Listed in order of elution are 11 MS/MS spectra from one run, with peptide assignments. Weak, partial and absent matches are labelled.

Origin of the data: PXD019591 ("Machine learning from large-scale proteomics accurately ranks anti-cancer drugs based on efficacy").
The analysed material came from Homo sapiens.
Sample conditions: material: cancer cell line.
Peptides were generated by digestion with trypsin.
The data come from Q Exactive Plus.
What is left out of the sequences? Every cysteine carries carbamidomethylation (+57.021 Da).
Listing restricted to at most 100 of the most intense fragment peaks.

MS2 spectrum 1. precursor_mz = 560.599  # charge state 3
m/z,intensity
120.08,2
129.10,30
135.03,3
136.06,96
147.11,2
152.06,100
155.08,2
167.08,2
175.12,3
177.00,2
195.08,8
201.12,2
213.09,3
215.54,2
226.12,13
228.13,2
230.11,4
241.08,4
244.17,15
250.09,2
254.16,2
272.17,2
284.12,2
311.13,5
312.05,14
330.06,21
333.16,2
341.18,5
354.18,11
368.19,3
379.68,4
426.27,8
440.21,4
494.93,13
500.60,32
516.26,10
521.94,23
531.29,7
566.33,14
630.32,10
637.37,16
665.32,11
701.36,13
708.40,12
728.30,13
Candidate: KM[+15.9949]GPQGVS[+79.9663]PTTEVPR
P(correct): 50%
Competing matches: KM[+15.9949]GPQGVSPTT[+79.9663]EVPR [5%]
Positional isomers that this scan does not fully resolve.
Neutral mass: 1678.775 Da
Ions assigned for the first candidate: 665.32 is y12-H2O++, 175.12 is y1+, 333.16 is b3+, 272.17 is y2+, 254.16 is y2-H2O+, 167.08 is b3++

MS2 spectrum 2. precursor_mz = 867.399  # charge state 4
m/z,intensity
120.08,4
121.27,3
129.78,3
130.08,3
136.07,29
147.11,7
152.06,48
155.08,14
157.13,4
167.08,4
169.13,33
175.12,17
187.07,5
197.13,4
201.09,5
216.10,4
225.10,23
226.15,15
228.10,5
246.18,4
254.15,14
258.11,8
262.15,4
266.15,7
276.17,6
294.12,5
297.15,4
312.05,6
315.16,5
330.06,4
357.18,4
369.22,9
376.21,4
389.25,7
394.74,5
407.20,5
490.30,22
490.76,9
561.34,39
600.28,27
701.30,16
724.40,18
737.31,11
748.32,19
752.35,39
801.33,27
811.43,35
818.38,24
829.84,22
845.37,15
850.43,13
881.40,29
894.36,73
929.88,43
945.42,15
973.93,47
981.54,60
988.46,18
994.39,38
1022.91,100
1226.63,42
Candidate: SHSLSRPGPT[+79.9663]EGDAEGEAEGPVGSTLGSYATLTR
P(correct): 45%
Competing matches: SHS[+79.9663]LSRPGPTEGDAEGEAEGPVGSTLGSYATLTR [40%]; SHSLS[+79.9663]RPGPTEGDAEGEAEGPVGSTLGSYATLTR [10%]
Positional isomers that this scan does not fully resolve.
From protein: Caskin-2 (CASKIN2, Q8WXE0); Neutral mass: 3465.567 Da
Ions assigned for the first candidate: 1022.91 is b20++, 894.36 is b17++, 981.54 is y9+, 973.93 is b20-H3PO4++, 929.88 is b18++, 1226.63 is y12+, 561.34 is y5+, 752.35 is b15-H3PO4++, 994.39 is b19++, 811.43 is y7+, 169.13 is int. PV-CO, 801.33 is b15++, 225.10 is b2+, 490.30 is y4+, 829.84 is b16++, 724.40 is y6+, 175.12 is y1+, 701.30 is b13++, 945.42 is b19-H3PO4++, 845.37 is b17-H3PO4++, 254.15 is int. GPV, 155.08 is int. PG, 850.43 is y8-H2O+, 258.11 is int. AEG, 389.25 is y3+, 276.17 is y2+, 407.20 is b4-H2O+, 294.12 is b3-H2O+, 187.07 is int. EG, 201.09 is int. AE, 197.13 is int. PV

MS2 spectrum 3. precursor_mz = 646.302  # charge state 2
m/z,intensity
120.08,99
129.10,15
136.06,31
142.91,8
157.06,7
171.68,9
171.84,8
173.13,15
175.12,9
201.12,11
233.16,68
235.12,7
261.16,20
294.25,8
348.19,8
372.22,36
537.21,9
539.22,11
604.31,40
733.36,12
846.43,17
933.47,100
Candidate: FLSLEYS[+79.9663]PAGK
P(correct): 99%
Chemical formula: C57H87N12O20P; Calculated mass: 1290.5897 Da; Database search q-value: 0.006; From protein: Rho GTPase-activating protein 39 (ARHGAP39, Q9C0H5); Neutral mass: 1290.589 Da
Ions assigned: 933.47 is y9-H3PO4+, 120.08 is immonium F, 233.16 is a2+, 604.31 is y6-H3PO4+, 372.22 is y4+, 261.16 is b2+, 846.43 is y8-H3PO4+, 129.10 is y1-H2O+, 173.13 is int. LS-CO, 733.36 is y7-H3PO4+, 201.12 is int. LS, 539.22 is y5+, 348.19 is b3+

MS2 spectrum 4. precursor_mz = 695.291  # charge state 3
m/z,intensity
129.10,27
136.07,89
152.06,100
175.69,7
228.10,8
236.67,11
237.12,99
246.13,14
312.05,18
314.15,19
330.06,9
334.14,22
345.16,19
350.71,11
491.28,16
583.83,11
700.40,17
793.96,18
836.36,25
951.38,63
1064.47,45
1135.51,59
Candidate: TYS[+79.9663]MICLAIDDDDKTDK
P(correct): 65%
Competing matches: T[+79.9663]YSMICLAIDDDDKTDK [25%]
Positional isomers that this scan does not fully resolve.
From protein: Rhophilin-2 (RHPN2, Q8IUC4); Neutral mass: 2082.851 Da
Ions assigned for the first candidate: 237.12 is a2+, 951.38 is y8+, 1135.51 is y10+, 1064.47 is y9+, 836.36 is y7+, 334.14 is b3-H3PO4+, 345.16 is int. CLA, 491.28 is y4+

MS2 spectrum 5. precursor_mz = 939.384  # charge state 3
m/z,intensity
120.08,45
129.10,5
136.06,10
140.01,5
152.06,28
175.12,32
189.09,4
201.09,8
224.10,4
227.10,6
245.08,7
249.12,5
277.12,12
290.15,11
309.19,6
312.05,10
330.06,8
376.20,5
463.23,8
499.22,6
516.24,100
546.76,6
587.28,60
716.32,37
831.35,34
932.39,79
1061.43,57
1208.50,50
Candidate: GSS[+79.9663]PGIQDTLEAEDGAFETDEAPEDR
P(correct): 65%
Competing matches: GS[+79.9663]SPGIQDTLEAEDGAFETDEAPEDR [15%]; GSSPGIQDT[+79.9663]LEAEDGAFETDEAPEDR [10%]
Positional isomers that this scan does not fully resolve.
From protein: WD repeat-containing protein 3 (WDR3, Q9UNX4); Neutral mass: 2815.130 Da
Ions assigned for the first candidate: 516.24 is y4+, 932.39 is y8+, 587.28 is y5+, 1061.43 is y9+, 1208.50 is y10+, 120.08 is immonium F, 716.32 is y6+, 831.35 is y7+, 175.12 is y1+, 277.12 is int. FE, 290.15 is y2+, 201.09 is int. EA, 245.08 is int. ED, 499.22 is y4-NH3+, 227.10 is int. PE, 249.12 is int. FE-CO

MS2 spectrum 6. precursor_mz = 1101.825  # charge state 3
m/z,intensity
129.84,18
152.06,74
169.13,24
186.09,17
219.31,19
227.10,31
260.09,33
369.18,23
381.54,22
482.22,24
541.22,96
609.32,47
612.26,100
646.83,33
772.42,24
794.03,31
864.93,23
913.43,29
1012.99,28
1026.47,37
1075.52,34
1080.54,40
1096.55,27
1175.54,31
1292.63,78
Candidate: EGLSGDALSS[+79.9663]PSAPEPVVGT[+79.9663]PDDKLDADYIK
P(correct): 40%
Competing matches: EGLSGDALS[+79.9663]SPSAPEPVVGT[+79.9663]PDDKLDADYIK [10%]; EGLSGDALSSPS[+79.9663]APEPVVGT[+79.9663]PDDKLDADYIK [5%]
Positional isomers that this scan does not fully resolve.
Neutral mass: 3302.453 Da
Ions assigned for the first candidate: 612.26 is b7-H2O+, 541.22 is b6-H2O+, 1292.63 is y11+, 609.32 is y5+, 1080.54 is y9+, 1026.47 is y18++, 260.09 is int. SGD, 646.83 is y11++, 227.10 is int. PE, 913.43 is y16++, 1012.99 is y19-H3PO4++, 482.22 is int. PSAPE, 369.18 is b4-H2O+

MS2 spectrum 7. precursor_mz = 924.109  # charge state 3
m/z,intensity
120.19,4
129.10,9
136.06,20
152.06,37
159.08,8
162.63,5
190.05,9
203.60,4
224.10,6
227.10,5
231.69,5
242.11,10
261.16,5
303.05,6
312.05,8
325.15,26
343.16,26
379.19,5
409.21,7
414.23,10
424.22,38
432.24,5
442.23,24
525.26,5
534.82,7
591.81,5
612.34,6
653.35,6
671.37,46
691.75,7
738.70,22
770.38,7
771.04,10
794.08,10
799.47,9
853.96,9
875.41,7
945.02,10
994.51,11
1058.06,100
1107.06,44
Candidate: TGTTVPES[+79.9663]IHS[+79.9663]FIGDGLVKPEALNK
P(correct): 80%
Neutral mass: 2769.305 Da
Ions assigned: 671.37 is y6+, 1107.06 is y20-H3PO4++, 343.16 is b4-H2O+, 442.23 is b5-H2O+, 242.11 is b3-H2O+, 799.47 is y7+, 853.96 is y16-H3PO4++, 129.10 is y1-H2O+, 159.08 is b2+, 534.82 is y10++, 653.35 is y6-H2O+, 612.34 is y12-NH3++, 261.16 is y2+

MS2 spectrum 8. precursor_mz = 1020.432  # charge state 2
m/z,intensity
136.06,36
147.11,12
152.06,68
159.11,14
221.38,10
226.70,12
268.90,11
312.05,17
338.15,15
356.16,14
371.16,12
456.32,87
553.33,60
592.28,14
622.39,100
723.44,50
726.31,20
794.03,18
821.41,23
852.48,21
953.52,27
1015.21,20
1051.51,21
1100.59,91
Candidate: ANSTSDS[+79.9663]VFTETPS[+79.9663]PVLK
P(correct): 25%
Competing matches: ANS[+79.9663]TSDSVFTETPS[+79.9663]PVLK [25%]; ANSTS[+79.9663]DSVFTETPS[+79.9663]PVLK [25%]; ANST[+79.9663]SDSVFTETPS[+79.9663]PVLK [15%]
Positional isomers that this scan does not fully resolve.
From protein: Cdc42 effector protein 3 (CDC42EP3, Q9UKI2); Neutral mass: 2038.849 Da
Ions assigned for the first candidate: 622.39 is y6-H3PO4+, 1100.59 is y10-H3PO4+, 456.32 is y4+, 723.44 is y7-H3PO4+, 953.52 is y9-H3PO4+, 821.41 is y7+, 1051.51 is y9+, 852.48 is y8-H3PO4+, 356.16 is b4-H2O+, 147.11 is y1+

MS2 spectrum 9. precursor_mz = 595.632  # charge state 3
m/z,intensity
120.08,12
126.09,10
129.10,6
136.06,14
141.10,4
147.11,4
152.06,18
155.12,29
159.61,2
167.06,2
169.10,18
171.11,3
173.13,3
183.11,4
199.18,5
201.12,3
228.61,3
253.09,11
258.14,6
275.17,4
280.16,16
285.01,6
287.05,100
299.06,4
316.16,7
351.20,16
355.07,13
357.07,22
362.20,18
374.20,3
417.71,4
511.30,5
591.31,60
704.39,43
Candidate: S[+79.9663]LPAFPTSSLLTQSQK
P(correct): 45%
Competing matches: SLPAFPTS[+79.9663]SLLTQSQK [25%]; SLPAFPT[+79.9663]SSLLTQSQK [15%]; SLPAFPTSS[+79.9663]LLTQSQK [10%]
Positional isomers that this scan does not fully resolve.
From protein: Lysosomal-trafficking regulator (LYST, Q99698); Neutral mass: 1783.874 Da
Ions assigned for the first candidate: 591.31 is y5+, 704.39 is y6+, 362.20 is y3+, 169.10 is int. PA, 351.20 is b4-H3PO4+, 280.16 is b3-H3PO4+, 120.08 is immonium F, 253.09 is a2+, 316.16 is int. PAF, 258.14 is y2-NH3+, 129.10 is y1-H2O+, 275.17 is y2+, 183.11 is b2-H3PO4+, 141.10 is int. PA-CO, 147.11 is y1+, 173.13 is int. SL-CO, 201.12 is int. SL

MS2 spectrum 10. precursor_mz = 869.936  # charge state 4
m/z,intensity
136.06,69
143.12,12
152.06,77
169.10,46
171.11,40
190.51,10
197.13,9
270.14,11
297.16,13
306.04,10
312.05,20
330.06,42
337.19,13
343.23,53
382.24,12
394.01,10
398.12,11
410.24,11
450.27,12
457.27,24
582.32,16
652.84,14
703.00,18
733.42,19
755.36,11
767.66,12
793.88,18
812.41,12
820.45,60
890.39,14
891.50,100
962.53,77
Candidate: GIAPAPALSVS[+79.9663]PQNNHSPDPGLSNLAASYLNPVK
P(correct): 35%
Competing matches: GIAPAPALSVSPQNNHSPDPGLS[+79.9663]NLAASYLNPVK [20%]; GIAPAPALSVSPQNNHS[+79.9663]PDPGLSNLAASYLNPVK [20%]; GIAPAPALS[+79.9663]VSPQNNHSPDPGLSNLAASYLNPVK [10%]
Positional isomers that this scan does not fully resolve.
From protein: Kinesin-like protein KIF13B (KIF13B, Q9NQT8); Neutral mass: 3475.715 Da
Ions assigned for the first candidate: 891.50 is y8+, 962.53 is y9+, 820.45 is y7+, 343.23 is y3+, 169.10 is int. AP, 171.11 is b2+, 457.27 is y4+, 733.42 is y6+, 582.32 is int. PGLSNL, 337.19 is int. APAP, 382.24 is a5+, 812.41 is b17-H3PO4++, 450.27 is int. PAPAL, 143.12 is a2+, 410.24 is b5+, 197.13 is int. PV

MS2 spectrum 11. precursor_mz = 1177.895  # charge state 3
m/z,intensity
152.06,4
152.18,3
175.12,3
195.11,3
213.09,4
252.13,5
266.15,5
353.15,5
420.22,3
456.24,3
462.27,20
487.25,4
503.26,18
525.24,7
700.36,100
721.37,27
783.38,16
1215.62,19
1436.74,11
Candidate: GAMPPAPVPAGTPAPPGPATMMPDGTLGLT[+79.9663]PPTTER
P(correct): 50%
Competing matches: GAMPPAPVPAGTPAPPGPATMMPDGT[+79.9663]LGLTPPTTER [10%]
Positional isomers that this scan does not fully resolve.
Neutral mass: 3530.663 Da
Ions assigned for the first candidate: 700.36 is y6+, 721.37 is b8+, 462.27 is int. PPAPV, 1215.62 is b14+, 1436.74 is y14-H3PO4+, 525.24 is b6+, 252.13 is int. PPG, 266.15 is int. PPA, 213.09 is int. PD, 175.12 is y1+